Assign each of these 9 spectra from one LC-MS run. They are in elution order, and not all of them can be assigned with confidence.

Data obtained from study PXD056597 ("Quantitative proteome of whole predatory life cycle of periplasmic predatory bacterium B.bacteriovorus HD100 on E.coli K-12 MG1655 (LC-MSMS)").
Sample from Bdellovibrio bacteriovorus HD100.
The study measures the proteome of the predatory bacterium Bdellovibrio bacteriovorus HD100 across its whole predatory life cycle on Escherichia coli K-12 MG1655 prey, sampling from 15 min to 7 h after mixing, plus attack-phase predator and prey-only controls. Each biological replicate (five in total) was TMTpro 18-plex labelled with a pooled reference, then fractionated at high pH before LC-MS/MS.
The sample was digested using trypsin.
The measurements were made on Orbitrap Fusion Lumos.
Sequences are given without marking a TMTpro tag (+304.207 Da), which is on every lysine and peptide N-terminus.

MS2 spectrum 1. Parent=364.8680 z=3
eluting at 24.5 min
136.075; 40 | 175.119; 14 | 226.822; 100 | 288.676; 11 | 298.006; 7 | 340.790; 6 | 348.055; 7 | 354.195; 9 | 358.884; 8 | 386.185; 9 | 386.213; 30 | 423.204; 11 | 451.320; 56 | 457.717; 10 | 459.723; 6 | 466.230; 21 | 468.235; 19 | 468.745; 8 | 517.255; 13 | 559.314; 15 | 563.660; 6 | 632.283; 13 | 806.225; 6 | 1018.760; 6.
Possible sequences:
1) RDMPGGR: 85%
2) another sequence or form: 15%
Modified residues: only the fixed ones
Formula: C38[13C]7H78N14[15N]2O13S
Protein match: Phytoene dehydrogenase (Bd1724, Q6MMB2)
Protein's organism: Bdellovibrio bacteriovorus
Annotated peaks: 175.119 = y1, 386.213 = y4, 517.255 = y5, 632.283 = y6, 288.676 = b2(2+), 354.195 = b3(2+), 559.314 = b2-NH3

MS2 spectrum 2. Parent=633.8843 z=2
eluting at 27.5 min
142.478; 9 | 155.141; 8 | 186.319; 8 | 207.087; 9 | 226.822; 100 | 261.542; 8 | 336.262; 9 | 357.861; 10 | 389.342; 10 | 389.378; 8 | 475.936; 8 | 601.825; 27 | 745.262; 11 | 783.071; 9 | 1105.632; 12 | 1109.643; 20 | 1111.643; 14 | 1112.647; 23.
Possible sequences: no peptide assigned

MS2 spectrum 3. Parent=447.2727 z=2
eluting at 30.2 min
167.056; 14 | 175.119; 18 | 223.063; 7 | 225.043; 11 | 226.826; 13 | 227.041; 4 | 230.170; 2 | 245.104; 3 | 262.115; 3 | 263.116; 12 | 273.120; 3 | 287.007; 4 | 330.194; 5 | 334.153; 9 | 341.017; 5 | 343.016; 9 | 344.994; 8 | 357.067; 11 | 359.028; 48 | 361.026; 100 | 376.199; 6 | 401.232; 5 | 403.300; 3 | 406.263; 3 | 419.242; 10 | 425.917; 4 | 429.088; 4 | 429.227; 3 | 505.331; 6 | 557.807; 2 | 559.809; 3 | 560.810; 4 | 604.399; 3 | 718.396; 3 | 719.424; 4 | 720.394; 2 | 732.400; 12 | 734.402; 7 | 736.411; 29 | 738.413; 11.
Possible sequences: no reliable match

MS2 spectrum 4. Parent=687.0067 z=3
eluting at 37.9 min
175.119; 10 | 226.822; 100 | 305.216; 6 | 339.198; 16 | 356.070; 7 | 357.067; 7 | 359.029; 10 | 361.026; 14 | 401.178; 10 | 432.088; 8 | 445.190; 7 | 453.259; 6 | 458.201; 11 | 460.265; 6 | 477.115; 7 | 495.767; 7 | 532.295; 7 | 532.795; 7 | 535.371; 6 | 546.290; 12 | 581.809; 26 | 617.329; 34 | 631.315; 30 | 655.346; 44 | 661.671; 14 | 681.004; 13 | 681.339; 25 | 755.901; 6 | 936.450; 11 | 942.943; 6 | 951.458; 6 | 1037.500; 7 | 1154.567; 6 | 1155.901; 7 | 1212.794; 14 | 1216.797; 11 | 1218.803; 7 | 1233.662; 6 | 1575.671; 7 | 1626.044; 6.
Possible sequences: unidentified

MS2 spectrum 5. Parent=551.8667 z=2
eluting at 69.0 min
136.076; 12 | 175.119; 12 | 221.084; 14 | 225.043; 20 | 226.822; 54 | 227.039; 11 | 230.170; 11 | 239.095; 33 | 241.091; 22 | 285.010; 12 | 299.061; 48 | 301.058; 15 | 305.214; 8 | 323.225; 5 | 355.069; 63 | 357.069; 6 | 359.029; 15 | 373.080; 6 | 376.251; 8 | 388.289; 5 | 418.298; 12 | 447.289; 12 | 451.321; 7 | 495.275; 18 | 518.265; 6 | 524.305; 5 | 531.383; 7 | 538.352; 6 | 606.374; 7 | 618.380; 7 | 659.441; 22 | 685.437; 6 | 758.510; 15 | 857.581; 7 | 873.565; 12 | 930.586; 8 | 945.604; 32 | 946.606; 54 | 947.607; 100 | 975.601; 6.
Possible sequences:
1) LLQVVAR: 80%
2) another sequence or form: 20%
Annotated peaks: 175.119 = y1, 685.437 = y6, 418.298 = b1, 531.383 = b2, 659.441 = b3, 758.510 = b4, 857.581 = b5, 305.214 = cleaved tag

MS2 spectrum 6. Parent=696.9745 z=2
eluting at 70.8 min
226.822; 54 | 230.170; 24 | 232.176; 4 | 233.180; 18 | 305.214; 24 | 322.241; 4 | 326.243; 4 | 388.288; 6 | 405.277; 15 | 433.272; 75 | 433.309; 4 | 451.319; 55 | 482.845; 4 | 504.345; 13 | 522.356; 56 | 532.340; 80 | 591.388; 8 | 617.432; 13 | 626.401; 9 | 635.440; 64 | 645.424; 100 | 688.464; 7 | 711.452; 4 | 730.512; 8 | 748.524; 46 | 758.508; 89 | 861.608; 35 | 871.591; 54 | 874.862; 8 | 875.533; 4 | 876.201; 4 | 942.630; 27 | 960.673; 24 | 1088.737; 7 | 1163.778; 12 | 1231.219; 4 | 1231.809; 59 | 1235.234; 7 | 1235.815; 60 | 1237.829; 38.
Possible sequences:
1) QVIILAK: 95%
Modified residues: only the fixed ones
Formula: C53[13C]14H119N11[15N]4O15
Protein match: Adenosylhomocysteinase (ahcY, Q6MNC0)
Protein's organism: Bdellovibrio bacteriovorus
Annotated peaks: 451.319 = y1, 522.356 = y2, 635.440 = y3, 748.524 = y4, 861.608 = y5, 960.673 = y6, 433.272 = b1, 532.340 = b2, 645.424 = b3, 758.508 = b4, 871.591 = b5, 942.630 = b6, 433.309 = y1-H2O, 730.512 = y4-H2O, 405.277 = a1, 504.345 = a2, 617.432 = a3, 688.464 = parent-NH3(2+), 326.243 = int. VII, 305.214 = cleaved tag

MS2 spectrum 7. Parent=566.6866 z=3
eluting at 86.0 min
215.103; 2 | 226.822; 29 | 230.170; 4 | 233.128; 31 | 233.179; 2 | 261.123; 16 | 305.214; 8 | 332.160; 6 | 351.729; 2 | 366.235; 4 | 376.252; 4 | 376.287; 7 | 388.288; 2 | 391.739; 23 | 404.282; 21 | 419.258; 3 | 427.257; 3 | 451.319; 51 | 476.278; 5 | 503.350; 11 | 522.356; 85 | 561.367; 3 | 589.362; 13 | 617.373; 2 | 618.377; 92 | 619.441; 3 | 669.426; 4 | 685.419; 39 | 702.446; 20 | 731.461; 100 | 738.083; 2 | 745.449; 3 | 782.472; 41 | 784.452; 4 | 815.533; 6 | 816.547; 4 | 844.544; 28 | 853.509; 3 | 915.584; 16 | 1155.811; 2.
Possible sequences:
1) NGILLVDFAK: 99%
Modified residues: only the fixed ones
Formula: C67[13C]14H134N14[15N]4O20
Protein match: Efflux transporter (nolG, Q6MIU0)
Protein's organism: Bdellovibrio bacteriovorus
Annotated peaks: 451.319 = y1, 522.356 = y2, 669.426 = y3, 784.452 = y4, 419.258 = b1, 476.278 = b2, 589.362 = b3, 702.446 = b4, 815.533 = b5, 685.419 = b4-NH3, 561.367 = a3, 305.214 = cleaved tag
Further peaks fit a co-eluting peptide: VVDLLAPYAK/3 at m/z 566.35, with 503.350 = b2, 618.377 = b3, 731.461 = b4, 782.472 = y4, 844.544 = b5, 853.509 = y5, 915.584 = b6

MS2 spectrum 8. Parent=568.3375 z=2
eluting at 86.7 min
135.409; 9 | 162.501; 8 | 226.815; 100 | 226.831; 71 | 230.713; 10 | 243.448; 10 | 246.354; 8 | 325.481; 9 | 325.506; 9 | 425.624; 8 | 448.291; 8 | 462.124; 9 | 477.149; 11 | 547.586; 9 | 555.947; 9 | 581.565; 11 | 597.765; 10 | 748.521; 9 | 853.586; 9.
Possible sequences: not identified

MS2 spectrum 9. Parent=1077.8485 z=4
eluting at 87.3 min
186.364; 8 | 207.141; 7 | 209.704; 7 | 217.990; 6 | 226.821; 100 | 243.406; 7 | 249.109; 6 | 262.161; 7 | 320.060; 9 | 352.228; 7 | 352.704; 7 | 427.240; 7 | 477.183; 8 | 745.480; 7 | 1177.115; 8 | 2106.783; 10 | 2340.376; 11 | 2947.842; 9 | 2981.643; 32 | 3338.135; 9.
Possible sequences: no peptide assigned